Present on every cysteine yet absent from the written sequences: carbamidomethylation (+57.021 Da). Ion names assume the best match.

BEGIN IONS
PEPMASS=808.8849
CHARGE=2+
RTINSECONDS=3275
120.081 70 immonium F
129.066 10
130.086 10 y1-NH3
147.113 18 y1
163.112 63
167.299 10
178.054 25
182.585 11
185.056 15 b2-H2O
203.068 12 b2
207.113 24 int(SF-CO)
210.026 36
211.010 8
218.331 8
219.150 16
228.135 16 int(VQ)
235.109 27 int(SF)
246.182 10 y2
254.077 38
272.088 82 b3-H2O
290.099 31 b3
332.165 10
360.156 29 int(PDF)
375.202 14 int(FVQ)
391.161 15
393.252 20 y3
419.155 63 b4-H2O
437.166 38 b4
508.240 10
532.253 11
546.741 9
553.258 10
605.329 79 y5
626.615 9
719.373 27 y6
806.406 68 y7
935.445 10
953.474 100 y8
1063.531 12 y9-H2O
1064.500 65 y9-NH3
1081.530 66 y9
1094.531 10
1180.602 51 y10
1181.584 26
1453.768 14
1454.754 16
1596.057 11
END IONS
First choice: DSSFVQFSNPDFVK (confident)
Mods: none; Formula: C74H105N17O24; Precursor error: +2.1 ppm; Matched intensity: 71%; Bonds covered: 11 of 13; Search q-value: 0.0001; Residues whose order the peaks leave open: D1-S2, P10-D11

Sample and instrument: Enzyme: trypsin. Recorded with HCD fragmentation (instrument: Q Exactive).